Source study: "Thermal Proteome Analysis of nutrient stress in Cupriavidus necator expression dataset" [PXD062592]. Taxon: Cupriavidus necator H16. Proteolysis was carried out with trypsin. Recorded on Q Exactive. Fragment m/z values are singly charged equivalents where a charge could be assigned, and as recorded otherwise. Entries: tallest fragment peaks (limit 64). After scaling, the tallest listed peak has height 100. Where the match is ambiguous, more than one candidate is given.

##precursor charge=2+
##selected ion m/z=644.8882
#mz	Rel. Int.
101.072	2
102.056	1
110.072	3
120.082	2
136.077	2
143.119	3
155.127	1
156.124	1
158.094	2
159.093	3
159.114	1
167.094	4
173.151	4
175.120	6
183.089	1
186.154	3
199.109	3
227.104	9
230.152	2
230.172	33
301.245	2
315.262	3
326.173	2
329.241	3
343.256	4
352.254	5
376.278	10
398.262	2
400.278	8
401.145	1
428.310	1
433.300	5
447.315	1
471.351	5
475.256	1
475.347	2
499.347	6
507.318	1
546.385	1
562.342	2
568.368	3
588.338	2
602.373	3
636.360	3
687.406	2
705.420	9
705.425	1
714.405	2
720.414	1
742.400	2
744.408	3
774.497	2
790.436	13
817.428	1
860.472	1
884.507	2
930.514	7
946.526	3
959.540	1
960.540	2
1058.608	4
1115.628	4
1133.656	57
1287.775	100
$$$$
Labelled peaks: 376.278 [y1 +K[TMT6plex]], 433.300 [y2 +G], 562.342 [y3 +E], 790.436 [y5 +PM], 946.526 [y7 +GV], 343.256 [b1 +[TMT6plex]-I], 400.278 [b2 +G], 499.347 [b3 +V], 315.262 [a1], 471.351 [a3], 102.056 [Imm-E], 230.172 [tag ion]
Likeliest peptide: [TMT6plex]-IGVPMEGK[TMT6plex] 99%
Modifications: a TMT 6/10/11-plex tag on the N-terminus and a TMT 6/10/11-plex tag on K8 | Chemical formula: C52[13C]8H103N11[15N]2O15S | Calculated mass: 1287.7626 Da | Precursor error: -0.6 ppm | Share of listed intensity explained: 24% | Bonds covered: 6 of 7 | From protein: Polyisoprenoid-binding protein (H16_A3122, Q0K724) | Position in protein: 44-51 | Species: Cupriavidus necator | Peptide ends: one end was not made by the enzyme | Residues the ladder does not order: P4-M5